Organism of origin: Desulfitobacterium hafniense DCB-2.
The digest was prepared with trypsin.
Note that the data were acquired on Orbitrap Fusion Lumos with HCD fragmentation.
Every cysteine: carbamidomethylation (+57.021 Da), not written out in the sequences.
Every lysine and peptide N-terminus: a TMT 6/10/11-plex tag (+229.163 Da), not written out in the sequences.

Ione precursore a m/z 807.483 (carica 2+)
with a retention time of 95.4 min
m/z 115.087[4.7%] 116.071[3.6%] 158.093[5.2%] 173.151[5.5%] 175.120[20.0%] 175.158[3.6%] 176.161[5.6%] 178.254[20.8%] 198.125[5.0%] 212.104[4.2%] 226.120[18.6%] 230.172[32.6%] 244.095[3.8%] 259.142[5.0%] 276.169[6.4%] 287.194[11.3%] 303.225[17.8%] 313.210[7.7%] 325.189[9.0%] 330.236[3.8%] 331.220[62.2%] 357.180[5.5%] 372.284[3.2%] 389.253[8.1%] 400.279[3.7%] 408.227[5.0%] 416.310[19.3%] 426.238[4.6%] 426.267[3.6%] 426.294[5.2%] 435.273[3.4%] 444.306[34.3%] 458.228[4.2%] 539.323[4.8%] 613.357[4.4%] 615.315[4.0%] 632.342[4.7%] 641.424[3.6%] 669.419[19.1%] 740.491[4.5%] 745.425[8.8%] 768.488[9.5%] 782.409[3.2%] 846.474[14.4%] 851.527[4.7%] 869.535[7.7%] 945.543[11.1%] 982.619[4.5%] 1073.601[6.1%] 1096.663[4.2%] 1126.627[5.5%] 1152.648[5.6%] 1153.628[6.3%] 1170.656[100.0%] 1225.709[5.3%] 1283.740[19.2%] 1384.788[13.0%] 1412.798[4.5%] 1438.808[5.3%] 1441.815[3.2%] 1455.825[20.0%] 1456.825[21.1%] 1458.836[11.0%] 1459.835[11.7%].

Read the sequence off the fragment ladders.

In neutral form, the 2+ precursor at m/z 807.483 has a mass of 1612.951 Da.

Series: y; read from: C-terminus; start: water plus a proton (19.018):
y1 175.120: +156.102 = R
y2 276.169: +101.049 = T
y3 389.253: +113.084 = L/I
y5 632.342: +243.089 = maybe D + Q, or E + N, or G + W; order not shown
y6 745.425: +113.083 = L/I
y7 846.474: +101.049 = T
y8 945.543: +99.069 = V
y9 1073.601: +128.058 = Q
y10 1170.656: +97.055 = P
y11 1283.740: +113.084 = L/I
From the end of the y ladder to the whole peptide (MH+): 330.22 = T with the terminal +229.16

From a start of one proton (1.007), the b ions read from the N-terminal end:
b1 331.220: +330.213 = T with the terminal +229.16
b2 444.306: +113.086 = L/I
b4 669.419: +225.113 = maybe P + Q; order not shown
b5 768.488: +99.069 = V
b6 869.535: +101.047 = T
b7 982.619: +113.084 = L/I
b8 1096.663: +114.044 = N
b9 1225.709: +129.046 = E
MH+ minus water minus the last b ion: 370.24 = a gap of unknown composition

TLPQVTLNEITR matches; calculated mass 1612.935 Da. The masses do not tell L from I, so that choice is not read from the ladders.

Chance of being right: 0.99
Fragment ions: 158.093 (y1-17), 175.120 (y1), 198.125 (int. PQ-28), 226.120 (int. PQ), 230.172 (intact tag), 244.095 (int. NE), 259.142 (y2-17), 276.169 (y2), 303.225 (a1), 325.189 (int. PQV), 331.220 (b1), 357.180 (int. LNE), 389.253 (y3), 416.310 (a2), 426.238 (int. PQVT), 426.294 (b2-18), 444.306 (b2), 458.228 (int. TLNE), 539.323 (int. PQVTL), 615.315 (y5-17), 632.342 (y5), 641.424 (a4), 669.419 (b4), 740.491 (a5), 745.425 (y6), 768.488 (b5), 846.474 (y7), 851.527 (b6-18), 869.535 (b6), 945.543 (y8), 982.619 (b7), 1073.601 (y9), 1096.663 (b8), 1152.648 (y10-18), 1153.628 (y10-17), 1170.656 (y10), 1225.709 (b9), 1283.740 (y11)